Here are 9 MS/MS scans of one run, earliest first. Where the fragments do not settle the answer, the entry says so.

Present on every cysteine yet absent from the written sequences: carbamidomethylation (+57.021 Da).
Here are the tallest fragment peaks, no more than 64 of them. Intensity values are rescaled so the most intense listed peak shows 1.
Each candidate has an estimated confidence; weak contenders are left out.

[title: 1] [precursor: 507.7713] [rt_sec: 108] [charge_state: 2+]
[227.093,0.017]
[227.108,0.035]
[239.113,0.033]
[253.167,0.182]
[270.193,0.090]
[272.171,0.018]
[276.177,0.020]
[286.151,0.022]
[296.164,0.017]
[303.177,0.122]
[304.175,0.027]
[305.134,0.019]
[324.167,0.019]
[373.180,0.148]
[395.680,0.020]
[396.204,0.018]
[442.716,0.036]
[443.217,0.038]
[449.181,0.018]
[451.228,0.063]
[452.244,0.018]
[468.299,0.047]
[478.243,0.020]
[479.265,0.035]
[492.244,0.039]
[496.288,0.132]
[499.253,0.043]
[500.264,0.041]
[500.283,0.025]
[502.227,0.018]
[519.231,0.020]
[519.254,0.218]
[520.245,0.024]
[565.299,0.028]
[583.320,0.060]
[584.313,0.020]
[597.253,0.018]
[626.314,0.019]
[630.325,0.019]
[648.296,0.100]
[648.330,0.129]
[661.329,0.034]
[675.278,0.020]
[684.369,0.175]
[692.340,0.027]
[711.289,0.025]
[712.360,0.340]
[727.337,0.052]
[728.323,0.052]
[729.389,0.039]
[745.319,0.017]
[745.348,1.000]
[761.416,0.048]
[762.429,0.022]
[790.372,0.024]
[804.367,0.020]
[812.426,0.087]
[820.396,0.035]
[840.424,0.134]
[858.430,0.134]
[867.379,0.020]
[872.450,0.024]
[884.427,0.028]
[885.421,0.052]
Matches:
1. IRPESEQR (99%)
Elemental formula: C41H71N15O15
Share of listed intensity explained: 71%
Identified fragments:
ion	m/z
y6	745.348
b6	712.360
y4	519.254
b2-NH3	253.167
a6	684.369
y6^2	373.180
b7	840.424
b4	496.288
y2	303.177
y5	648.296
b2	270.193
a7	812.426
y7^2	451.228
b5	583.320
y6-H2O	727.337
y6-NH3	728.323
precursor-NH3^2	499.253
y7-NH3^2 iso1	443.217
y7-NH3^2	442.716
b4-NH3	479.265
y7-NH3	884.427
y2-NH3	286.151
y4-NH3	502.227

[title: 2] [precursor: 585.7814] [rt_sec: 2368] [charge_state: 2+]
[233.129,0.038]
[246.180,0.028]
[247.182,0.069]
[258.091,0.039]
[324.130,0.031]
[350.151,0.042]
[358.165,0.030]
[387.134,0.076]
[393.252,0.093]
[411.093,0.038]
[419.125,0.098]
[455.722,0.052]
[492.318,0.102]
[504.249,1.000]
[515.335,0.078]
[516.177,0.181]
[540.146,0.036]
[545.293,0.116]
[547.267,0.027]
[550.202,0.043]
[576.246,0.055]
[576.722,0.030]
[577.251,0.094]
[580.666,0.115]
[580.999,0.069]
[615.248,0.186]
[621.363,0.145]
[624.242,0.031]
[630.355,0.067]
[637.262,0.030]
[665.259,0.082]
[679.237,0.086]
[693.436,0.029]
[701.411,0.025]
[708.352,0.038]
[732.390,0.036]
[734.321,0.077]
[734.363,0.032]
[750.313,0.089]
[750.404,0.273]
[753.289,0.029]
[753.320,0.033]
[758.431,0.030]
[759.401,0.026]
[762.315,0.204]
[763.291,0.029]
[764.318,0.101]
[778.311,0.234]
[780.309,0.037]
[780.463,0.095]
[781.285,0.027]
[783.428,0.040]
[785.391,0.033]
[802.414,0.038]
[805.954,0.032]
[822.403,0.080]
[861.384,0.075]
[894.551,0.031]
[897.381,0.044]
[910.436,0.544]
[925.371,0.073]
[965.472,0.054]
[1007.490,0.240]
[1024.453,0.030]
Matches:
1. YPCEEVFVK (99%)
Elemental formula: C54H79N11O16S
Share of listed intensity explained: 66%
Identified fragments:
ion	m/z
y8^2	504.249
y7	910.436
y6	750.404
y8	1007.490
b6	778.311
internal PCEEVF	762.315
internal PCEEV	615.248
internal PCEE	516.177
y5	621.363
y4	492.318
internal CEE	419.125
y3	393.252
a6	750.313
b5	679.237
internal PCE	387.134
b7	925.371
y7^2	455.722
a7	897.381
b4	550.202
internal PC	258.091
a2	233.129
y6-H2O	732.390
b8	1024.453
internal EEV	358.165
y2	246.180

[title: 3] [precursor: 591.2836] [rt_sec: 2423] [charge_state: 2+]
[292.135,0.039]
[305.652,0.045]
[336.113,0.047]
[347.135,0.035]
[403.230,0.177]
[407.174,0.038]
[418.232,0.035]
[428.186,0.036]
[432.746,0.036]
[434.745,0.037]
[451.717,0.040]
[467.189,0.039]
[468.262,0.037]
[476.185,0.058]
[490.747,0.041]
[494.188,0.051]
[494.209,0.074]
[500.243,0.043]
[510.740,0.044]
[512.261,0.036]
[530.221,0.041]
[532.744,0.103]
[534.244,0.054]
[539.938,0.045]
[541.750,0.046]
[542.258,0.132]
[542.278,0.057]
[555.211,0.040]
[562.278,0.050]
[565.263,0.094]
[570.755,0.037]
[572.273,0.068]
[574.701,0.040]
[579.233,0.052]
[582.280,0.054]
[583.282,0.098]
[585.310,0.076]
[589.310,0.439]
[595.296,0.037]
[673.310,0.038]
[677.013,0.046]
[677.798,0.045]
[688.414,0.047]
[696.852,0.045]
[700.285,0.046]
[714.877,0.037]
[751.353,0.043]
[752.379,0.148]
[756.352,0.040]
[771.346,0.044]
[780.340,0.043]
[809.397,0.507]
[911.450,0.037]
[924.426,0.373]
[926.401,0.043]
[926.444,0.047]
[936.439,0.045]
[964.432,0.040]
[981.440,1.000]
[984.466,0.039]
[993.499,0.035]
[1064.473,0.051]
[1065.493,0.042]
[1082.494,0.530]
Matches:
1. VTGDGYWIDR (99%)
Elemental formula: C53H76N14O17
Share of listed intensity explained: 59%
Identified fragments:
ion	m/z
y8	981.440
y9	1082.494
y6	809.397
y4	589.310
y7	924.426
y3	403.230
y5	752.379
y9-H2O^2	532.744
precursor-H2O^2	582.280
y9-H2O	1064.473
y9^2	541.750
y8-NH3	964.432
internal GYW	407.174

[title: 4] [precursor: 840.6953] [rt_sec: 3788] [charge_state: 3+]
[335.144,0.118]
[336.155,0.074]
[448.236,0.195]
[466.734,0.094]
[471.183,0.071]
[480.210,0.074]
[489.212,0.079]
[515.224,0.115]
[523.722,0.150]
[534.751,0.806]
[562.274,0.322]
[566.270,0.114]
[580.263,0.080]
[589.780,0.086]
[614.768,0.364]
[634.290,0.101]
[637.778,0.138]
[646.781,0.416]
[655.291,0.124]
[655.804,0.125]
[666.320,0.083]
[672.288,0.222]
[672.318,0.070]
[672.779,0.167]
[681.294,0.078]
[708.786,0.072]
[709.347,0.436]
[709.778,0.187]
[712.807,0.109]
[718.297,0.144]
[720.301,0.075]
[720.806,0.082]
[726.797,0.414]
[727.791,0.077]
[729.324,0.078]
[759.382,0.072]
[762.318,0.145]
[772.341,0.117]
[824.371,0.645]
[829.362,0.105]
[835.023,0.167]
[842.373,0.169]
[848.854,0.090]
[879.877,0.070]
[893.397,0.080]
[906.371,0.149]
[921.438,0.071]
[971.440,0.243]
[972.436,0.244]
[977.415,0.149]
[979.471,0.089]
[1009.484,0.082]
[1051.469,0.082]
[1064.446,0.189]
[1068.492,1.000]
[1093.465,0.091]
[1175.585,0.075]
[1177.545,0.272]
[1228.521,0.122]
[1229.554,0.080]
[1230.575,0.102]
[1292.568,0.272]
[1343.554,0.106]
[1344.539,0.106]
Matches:
1. LQWSSEDMSLDYDTGSLCWAR (40%)
2. IQWSSEDMSLDYDTGSLCWAR (20%)
3. anything else (40%)
Identified fragments (first sequence):
ion	m/z
y10^2	614.768
b11	1292.568
y11^2	672.288
b9	1064.446
precursor-NH3^3	835.023
b8	977.415
y10	1228.521
y13^2	772.341
y11	1343.554
y14-NH3^2	829.362

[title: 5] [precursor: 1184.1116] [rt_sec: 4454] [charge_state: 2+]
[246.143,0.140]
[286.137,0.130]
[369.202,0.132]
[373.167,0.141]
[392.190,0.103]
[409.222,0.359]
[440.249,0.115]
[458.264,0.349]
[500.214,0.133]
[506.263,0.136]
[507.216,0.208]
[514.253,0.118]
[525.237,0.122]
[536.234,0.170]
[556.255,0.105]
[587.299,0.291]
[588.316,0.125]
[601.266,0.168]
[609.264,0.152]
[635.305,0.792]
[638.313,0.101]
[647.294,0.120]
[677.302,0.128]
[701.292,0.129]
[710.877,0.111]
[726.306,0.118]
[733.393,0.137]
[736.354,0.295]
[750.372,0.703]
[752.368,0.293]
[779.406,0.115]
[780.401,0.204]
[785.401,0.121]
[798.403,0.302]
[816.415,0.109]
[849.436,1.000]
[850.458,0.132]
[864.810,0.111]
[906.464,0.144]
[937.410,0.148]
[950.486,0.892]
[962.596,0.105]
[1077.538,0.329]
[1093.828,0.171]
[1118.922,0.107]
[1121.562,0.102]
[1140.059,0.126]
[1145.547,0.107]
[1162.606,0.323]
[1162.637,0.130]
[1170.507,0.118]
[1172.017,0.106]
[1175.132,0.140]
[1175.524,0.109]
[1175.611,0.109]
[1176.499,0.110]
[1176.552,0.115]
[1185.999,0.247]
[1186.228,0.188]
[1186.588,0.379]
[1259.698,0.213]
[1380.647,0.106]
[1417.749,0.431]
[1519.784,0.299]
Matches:
1. TIKDEYVTPIVEEVNLDYAR (90%)
Elemental formula: C106H167N25O36
Share of listed intensity explained: 37%
Identified fragments:
ion	m/z
b7	849.436
b8	950.486
b6	750.372
y12	1417.749
y3	409.222
b4	458.264
b5	587.299
b11	1259.698
y4-NH3	507.216
precursor-H2O^2	1175.132
y7	850.458
b4-H2O	440.249
precursor-NH3^2	1175.611
y3-NH3	392.190

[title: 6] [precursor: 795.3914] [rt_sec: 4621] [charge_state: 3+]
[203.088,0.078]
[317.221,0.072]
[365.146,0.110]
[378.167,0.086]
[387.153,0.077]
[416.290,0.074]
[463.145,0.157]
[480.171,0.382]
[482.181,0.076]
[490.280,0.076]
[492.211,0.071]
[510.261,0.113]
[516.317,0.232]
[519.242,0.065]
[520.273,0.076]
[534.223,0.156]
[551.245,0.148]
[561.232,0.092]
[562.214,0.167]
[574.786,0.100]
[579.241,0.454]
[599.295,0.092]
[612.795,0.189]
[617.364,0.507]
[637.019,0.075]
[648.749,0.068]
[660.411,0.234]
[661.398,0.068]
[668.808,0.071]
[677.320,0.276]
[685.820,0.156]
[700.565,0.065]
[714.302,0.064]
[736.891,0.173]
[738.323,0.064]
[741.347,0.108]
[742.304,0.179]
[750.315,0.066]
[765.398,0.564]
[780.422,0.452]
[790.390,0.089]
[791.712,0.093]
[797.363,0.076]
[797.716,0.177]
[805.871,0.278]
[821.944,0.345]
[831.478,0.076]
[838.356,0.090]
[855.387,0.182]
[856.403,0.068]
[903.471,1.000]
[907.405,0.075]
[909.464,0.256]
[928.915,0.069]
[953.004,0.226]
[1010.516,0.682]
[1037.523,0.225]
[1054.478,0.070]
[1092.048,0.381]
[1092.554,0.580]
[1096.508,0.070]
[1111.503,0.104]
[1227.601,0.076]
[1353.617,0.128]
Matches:
1. SNYDVYIGRPSDWGNPFVIGK (98%)
Elemental formula: C110H158N28O32
Share of listed intensity explained: 59%
Identified fragments:
ion	m/z
y16^2	903.471
y18^2	1010.516
y19^2 iso1	1092.554
y14^2	765.398
b5	579.241
b4	480.171
y19^2	1092.048
y15^2	821.944
b14^2	805.871
y6	660.411
y17^2	953.004
b7	855.387
b6	742.304
y13^2	736.891
b5-NH3	562.214
b4-NH3	463.145
a5	551.245
b3	365.146
b5-H2O	561.232
b7-NH3	838.356
internal YDV	378.167
y8	831.478
internal YIGR	490.280
b14-NH3^2	797.363
y4	416.290
y3	317.221
internal NYDV	492.211

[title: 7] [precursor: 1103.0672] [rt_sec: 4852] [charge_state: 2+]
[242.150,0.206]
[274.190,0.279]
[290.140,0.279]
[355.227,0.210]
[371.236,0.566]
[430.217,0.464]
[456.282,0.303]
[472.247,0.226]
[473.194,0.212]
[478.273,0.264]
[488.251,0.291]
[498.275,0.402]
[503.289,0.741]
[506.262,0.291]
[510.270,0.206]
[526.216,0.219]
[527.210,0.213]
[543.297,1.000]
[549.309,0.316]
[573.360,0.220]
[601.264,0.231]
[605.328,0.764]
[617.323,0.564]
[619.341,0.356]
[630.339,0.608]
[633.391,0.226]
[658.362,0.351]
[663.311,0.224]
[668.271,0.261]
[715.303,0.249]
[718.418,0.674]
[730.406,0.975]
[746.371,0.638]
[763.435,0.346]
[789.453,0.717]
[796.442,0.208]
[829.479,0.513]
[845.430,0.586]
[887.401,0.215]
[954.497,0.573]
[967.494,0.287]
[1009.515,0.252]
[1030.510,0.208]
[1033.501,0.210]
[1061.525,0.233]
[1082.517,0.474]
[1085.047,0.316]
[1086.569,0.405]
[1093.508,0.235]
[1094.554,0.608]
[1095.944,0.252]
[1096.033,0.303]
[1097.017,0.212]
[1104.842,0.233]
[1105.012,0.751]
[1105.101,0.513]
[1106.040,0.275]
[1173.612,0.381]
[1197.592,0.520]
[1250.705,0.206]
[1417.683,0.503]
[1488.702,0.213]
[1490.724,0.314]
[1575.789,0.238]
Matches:
1. LGQMISIQDNFLVQDDIQK (90%)
Elemental formula: C96H157N25O32S
Share of listed intensity explained: 25%
Identified fragments:
ion	m/z
b5	543.297
y4	503.289
y6	746.371
b6	630.339
precursor-NH3^2	1094.554
y7	845.430
y3-NH3	371.236
b10-H2O	1082.517
b4	430.217
y17-NH3^2	1009.515
y13	1575.789

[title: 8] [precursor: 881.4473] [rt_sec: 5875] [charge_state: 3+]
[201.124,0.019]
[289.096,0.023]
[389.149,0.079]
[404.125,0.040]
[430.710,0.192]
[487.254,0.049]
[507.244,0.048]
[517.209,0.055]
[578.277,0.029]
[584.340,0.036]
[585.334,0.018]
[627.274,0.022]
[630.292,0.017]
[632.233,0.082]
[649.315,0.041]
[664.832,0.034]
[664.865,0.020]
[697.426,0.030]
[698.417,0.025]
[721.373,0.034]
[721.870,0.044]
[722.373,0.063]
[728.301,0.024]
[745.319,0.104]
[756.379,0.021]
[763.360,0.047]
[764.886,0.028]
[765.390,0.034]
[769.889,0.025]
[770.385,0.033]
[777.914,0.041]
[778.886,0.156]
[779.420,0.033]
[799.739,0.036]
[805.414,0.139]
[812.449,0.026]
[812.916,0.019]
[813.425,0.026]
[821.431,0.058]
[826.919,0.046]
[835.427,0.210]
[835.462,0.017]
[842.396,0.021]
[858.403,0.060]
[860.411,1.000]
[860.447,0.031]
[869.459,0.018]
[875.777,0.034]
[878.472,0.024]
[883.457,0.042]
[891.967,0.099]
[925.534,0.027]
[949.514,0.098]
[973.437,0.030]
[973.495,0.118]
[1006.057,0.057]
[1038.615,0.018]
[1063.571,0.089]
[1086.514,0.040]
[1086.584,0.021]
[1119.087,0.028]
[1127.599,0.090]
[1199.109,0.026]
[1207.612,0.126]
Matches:
1. DICQDILDLLDKNLLPNAASGESK (99%)
Elemental formula: C112H188N30O41S
Share of listed intensity explained: 84%
Identified fragments:
ion	m/z
y9	860.411
b14^2	835.427
y9^2	430.710
b13^2	778.886
y22^3	805.414
y22^2	1207.612
y10	973.495
b6	745.319
b15^2	891.967
y18^2	949.514
y21^2	1127.599
y20^2	1063.571
b5	632.233
b3	389.149
y14^2	722.373
b7	858.403
y19^2	1006.057
b4	517.209
y10^2	487.254
y5	507.244
y8	763.360
b14-NH3^2	826.919
b12^2	721.870
b15-NH3^2	883.457
y7	649.315
internal CQD	404.125
b9	1086.514
precursor-NH3^3	875.777
b13-H2O^2 iso1	770.385
b8	973.437
y6	578.277
y21-NH3^2	1119.087
y22-NH3^2	1199.109
b13-H2O^2	769.889
b6-NH3	728.301
internal CQ	289.096
y9-H2O	842.396
y11	1086.584
y13^2	664.865
a2	201.124
y16^2	835.462

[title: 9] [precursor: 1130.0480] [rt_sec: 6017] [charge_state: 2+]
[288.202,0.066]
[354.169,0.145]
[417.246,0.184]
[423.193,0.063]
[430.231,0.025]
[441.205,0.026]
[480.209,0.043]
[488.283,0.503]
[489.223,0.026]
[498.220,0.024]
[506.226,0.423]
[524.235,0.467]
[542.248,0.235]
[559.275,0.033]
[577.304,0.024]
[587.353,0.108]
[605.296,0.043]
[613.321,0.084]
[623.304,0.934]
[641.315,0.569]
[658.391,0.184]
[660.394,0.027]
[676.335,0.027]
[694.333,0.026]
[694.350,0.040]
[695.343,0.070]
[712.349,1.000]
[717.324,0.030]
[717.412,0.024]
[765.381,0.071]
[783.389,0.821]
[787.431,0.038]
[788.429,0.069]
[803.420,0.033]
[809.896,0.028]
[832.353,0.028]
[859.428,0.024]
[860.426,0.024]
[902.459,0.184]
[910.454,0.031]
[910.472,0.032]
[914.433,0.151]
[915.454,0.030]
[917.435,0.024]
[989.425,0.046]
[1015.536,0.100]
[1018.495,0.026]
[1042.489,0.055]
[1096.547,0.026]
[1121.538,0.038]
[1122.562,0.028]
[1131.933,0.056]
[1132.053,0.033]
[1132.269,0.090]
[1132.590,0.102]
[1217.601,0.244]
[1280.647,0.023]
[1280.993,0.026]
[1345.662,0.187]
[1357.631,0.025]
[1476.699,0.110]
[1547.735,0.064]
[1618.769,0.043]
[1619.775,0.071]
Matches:
1. (-17.03)-QLESTVAAMQADLDEAITELK (90%)
Elemental formula: C96H159N23O37S
Share of listed intensity explained: 62%
Identified fragments:
ion	m/z
b7	712.349
b6-H2O	623.304
b8	783.389
b6	641.315
b5-H2O	524.235
b5	542.248
y12	1345.662
b9	914.433
b3	354.169
y13	1476.699
a6	613.321
b8-H2O	765.381
y15 iso1	1619.775
y14	1547.735
b4-H2O	423.193
b10	1042.489
y15	1618.769
precursor-NH3^2	1121.538
y15^2	809.896
b7-H2O	694.333
b4	441.205
y16^2	859.428

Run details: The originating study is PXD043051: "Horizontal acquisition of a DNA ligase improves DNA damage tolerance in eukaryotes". In terms of species, the sample is from Adineta vaga. The proteins had been digested by trypsin. Run on timsTOF Pro.